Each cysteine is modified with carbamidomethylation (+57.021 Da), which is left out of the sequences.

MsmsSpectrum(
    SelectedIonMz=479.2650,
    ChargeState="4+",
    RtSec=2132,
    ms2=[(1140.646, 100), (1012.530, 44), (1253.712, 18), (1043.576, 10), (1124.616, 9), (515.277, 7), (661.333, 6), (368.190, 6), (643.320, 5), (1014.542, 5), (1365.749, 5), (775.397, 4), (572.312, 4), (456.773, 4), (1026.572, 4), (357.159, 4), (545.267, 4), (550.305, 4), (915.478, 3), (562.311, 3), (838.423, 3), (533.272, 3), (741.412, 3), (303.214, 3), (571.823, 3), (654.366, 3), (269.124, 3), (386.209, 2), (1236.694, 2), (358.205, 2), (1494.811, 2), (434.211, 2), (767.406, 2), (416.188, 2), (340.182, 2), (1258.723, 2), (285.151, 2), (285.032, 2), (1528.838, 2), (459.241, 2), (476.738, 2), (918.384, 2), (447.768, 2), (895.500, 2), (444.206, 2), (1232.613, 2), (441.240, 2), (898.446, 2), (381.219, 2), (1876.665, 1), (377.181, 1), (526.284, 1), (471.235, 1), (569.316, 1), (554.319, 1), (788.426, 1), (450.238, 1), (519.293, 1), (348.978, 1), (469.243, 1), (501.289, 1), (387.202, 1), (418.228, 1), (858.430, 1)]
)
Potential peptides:
1) VGGATFQIPMQIRPDRK (confidence 99%)
Chemical formula: C84H140N26O23S; Mass error: +0.2 ppm; Matched intensity: 54%; Cleavages seen: 8 of 16; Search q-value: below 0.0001; Source protein: Small ribosomal subunit protein uS7 (rpsG, A5FMY4); Position in protein: 82-98; Precursor neutral mass: 1913.031 Da; Order taken from the database: V1-A4, Q11-D15, R16-K17
Ion assignments:
| m/z | ion |
|---|---|
| 285.15 | b4 |
| 303.21 | y2 |
| 357.16 | int. PMQ |
| 368.19 | b5-H2O |
| 377.18 | int. TFQ |
| 386.21 | b5 |
| 447.77 | y7-H2O 2+ |
| 456.77 | y7 2+ |
| 533.27 | b6 |
| 562.31 | y9-NH3 2+ |
| 643.32 | b7-H2O |
| 654.37 | y5-NH3 |
| 661.33 | b7 |
| 895.50 | y7-NH3 |
| 1043.58 | y8 |
| 1140.65 | y9 |
| 1236.69 | y10-NH3 |
| 1253.71 | y10 |
| 1528.84 | y12 |

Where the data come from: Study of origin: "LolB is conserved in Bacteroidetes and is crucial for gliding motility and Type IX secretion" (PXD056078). Biological source: Flavobacterium johnsoniae. enzyme=trypsin. Data acquired on timsTOF Pro.